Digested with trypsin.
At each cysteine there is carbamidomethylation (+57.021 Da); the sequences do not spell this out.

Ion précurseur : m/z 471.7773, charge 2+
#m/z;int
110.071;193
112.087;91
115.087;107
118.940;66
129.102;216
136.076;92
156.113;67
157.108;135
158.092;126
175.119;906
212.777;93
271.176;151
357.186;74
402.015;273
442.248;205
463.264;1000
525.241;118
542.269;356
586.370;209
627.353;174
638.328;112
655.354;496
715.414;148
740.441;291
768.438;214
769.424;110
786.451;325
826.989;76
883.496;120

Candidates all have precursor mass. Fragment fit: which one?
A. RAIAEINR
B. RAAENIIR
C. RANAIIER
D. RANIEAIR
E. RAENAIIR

E

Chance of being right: 99%
Marked peaks:
- 112.087: immonium R-NH3
- 157.108: y1-H2O
- 158.092: y1-NH3
- 175.119: y1
- 271.176: y2-NH3
- 357.186: b3
- 463.264: parent-NH3²⁺
- 525.241: b5-NH3
- 542.269: b5
- 586.370: y5
- 638.328: b6-NH3
- 655.354: b6
- 715.414: y6
- 740.441: a7
- 768.438: b7
- 769.424: y7-NH3
- 786.451: y7